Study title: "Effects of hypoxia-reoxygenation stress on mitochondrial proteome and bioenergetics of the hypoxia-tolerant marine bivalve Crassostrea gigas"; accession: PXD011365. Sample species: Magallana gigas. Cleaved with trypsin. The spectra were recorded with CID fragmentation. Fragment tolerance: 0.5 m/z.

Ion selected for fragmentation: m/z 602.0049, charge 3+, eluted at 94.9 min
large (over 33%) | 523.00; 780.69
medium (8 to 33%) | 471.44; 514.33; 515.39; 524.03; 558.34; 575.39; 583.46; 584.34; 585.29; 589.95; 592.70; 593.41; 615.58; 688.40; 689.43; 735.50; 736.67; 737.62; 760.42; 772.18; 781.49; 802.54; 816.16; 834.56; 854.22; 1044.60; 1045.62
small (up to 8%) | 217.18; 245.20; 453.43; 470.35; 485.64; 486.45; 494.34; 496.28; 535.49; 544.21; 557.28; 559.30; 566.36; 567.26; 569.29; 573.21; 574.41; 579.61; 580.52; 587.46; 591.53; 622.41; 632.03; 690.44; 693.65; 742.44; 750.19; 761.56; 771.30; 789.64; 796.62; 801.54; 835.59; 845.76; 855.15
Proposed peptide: PFSNEGKPLVIQFTVK 0.99
PTMs: none | Molecular formula: C85H134N20O23 | Calculated mass: 1802.9931 Da | Precursor mass error: -0.1 ppm | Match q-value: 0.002 | Neutral mass: 1802.993 Da | Stretches of unproven order: S3-E5, G6-K7, P8-L9, F13-K16
Peaks accounted for: 217.18: a(2), 245.20: b(2), 494.34: y(4), 523.00: y(9)^2, 535.49: b(10)^2, 557.28: b(5)-18, 558.34: b(5)-17, 559.30: b(5)-17 iso1, 575.39: b(5), 615.58: y(11)^2, 622.41: y(5), 735.50: y(6), 736.67: y(6) iso1, 742.44: b(7)-18, 760.42: b(7), 761.56: b(7) iso1, 780.69: y(14)^2, 834.56: y(7), 835.59: y(7) iso1, 854.22: y(15)^2, 1044.60: y(9), 1045.62: y(9) iso1